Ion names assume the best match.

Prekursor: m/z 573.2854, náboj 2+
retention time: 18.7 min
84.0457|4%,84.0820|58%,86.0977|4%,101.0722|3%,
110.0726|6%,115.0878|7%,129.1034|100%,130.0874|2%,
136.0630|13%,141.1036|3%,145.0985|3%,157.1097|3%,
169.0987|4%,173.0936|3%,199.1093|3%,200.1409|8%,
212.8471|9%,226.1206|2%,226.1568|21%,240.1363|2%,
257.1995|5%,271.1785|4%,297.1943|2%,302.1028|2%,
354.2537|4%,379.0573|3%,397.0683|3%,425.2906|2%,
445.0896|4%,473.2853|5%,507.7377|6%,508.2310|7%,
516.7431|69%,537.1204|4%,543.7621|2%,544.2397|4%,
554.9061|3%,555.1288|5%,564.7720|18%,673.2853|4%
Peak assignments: y4 (473.2853) | b4 (544.2397) | b5 (673.2853) | b8++ (507.7377) | y2-NH3 (271.1785) | precursor-NH3++ (564.7720) | immonium E-H2O (84.0457) | immonium L/I (86.0977) | immonium Q (101.0722) | b8++ isotope (508.2310)
Peptide candidates:
1. REEEEGQRL | 0.90
Mods: none; Chemical formula: C45H76N16O19; Monoisotopic mass: 1144.5473 Da; Mass error: +7.8 ppm; Share of listed intensity explained: 14%; Cleavages seen: 3 of 8; From protein: TATA box-binding protein-associated factor RNA polymerase I subunit C (TAF1C, Q15572); Protein's organism: Homo sapiens; Order taken from the database: R1-E4, G6-R8

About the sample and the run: Sample source (organism): Homo sapiens. Experimental condition: strain: HAP1; material: cultured cells; extract: HLA class I immunopeptides (W6/32 immunoprecipitation). No protease was added before measurement. These are HCD spectra acquired on Q Exactive HF.